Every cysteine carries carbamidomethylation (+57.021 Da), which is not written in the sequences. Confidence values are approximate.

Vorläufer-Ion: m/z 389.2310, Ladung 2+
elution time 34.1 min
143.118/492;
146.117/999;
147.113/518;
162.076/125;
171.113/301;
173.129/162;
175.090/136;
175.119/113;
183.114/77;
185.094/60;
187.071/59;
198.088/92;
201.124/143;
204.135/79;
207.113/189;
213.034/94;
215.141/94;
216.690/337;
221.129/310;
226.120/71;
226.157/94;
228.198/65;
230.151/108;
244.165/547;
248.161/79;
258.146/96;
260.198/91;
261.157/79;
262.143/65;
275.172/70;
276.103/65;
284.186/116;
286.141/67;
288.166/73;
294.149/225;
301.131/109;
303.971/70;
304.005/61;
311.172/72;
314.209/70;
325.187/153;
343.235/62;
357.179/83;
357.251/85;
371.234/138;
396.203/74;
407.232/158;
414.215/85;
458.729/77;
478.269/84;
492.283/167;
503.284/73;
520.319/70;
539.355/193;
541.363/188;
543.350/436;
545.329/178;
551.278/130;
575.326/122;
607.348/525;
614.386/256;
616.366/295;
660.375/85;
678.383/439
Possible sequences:
* VASLLM[+15.9949]K (0.99)
Elemental formula: C34H64N8O10S
Theoretical neutral mass: 776.4466 Da
Error: +1.1 ppm
Precursor neutral mass: 776.447 Da
Order taken from the database: none
Fragment assignments:
143.118	a2
147.113	y1
171.113	b2
230.151	a3
258.146	b3
294.149	y2
314.209	int(SLL)
343.235	a4
371.234	b4
407.232	y3
503.284	y4-NH3
520.319	y4
543.350	y5-CH4SO
607.348	y5
614.386	y6-CH4SO
660.375	y6-H2O
678.383	y6

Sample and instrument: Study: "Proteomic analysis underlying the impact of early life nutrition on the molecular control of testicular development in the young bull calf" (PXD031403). Taxon: Bos taurus. Sample conditions: material: testes parenchyma. Digest: trypsin. These are HCD spectra acquired on Q Exactive.